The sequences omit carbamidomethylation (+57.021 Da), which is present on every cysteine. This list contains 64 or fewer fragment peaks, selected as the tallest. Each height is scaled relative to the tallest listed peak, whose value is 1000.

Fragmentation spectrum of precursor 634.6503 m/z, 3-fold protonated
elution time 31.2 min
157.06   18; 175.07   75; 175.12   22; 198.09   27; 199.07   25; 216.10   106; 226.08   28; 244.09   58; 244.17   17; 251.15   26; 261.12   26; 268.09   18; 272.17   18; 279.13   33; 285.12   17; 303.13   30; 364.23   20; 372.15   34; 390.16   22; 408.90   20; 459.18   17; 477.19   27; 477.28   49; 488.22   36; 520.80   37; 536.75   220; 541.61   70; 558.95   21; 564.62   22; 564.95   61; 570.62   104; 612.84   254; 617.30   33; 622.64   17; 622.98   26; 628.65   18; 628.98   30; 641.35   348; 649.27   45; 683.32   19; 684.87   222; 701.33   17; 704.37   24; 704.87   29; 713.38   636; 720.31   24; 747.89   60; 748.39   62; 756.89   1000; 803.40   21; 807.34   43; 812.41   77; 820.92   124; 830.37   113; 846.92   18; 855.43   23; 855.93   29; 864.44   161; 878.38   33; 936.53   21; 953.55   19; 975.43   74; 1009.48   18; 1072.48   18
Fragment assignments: {"y(1)": 175.12, "y(2)": 272.17, "y(6)^2": 364.23, "y(8)": 953.55, "y(8)^2": 477.28, "y(9)^2": 520.80, "y(11)^2": 612.84, "y(12)^2": 641.35, "y(13)^2": 684.87, "y(14)^2": 713.38, "y(15)^2": 756.89, "y(16)^2": 820.92, "y(17)^2": 864.44, "b(2)": 175.07, "b(4)": 390.16, "b(5)": 477.19, "y(8)-NH3": 936.53, "y(14)-H2O^2": 704.37, "y(14)-NH3^2": 704.87, "y(15)-H2O^2": 747.89, "y(16)-NH3^2": 812.41, "y(17)-H2O^2": 855.43, "y(17)-NH3^2": 855.93, "b(2)-H2O": 157.06, "b(3)-H2O": 244.09, "b(4)-H2O": 372.15, "b(5)-H2O": 459.18, "parent-H2O^3": 628.65, "parent-NH3^3": 628.98, "int SQ-H2O": 198.09, "int SQ": 216.10, "int SSQ-H2O": 285.12, "int SSQ": 303.13, "y(15)-H2O^2 isotope": 748.39}
Top hit: SSSQSGSGPSSPESIVRPR [confident]
Precursor error: +2.7 ppm; Share of listed intensity explained: 75%; Cleavages seen: 12 of 18; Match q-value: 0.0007; Stretches of unproven order: P9-S10, P12-E13, S14-R17

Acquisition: Sample: Cricetulus griseus. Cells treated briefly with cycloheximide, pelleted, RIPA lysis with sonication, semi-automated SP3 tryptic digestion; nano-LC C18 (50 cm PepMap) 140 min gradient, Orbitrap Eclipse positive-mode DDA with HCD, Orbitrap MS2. The sample: strain: CHO-K1GS (non-antibody producing); material: cell pellet; medium: CD FortiCHO with 4 mM L-glutamine; treatment: cycloheximide before harvest; dose: 100 µg/ml for 5 min; time: 96 h (exponential phase). Peptides were generated by digestion with trypsin. Data were collected with HCD fragmentation on Orbitrap Eclipse.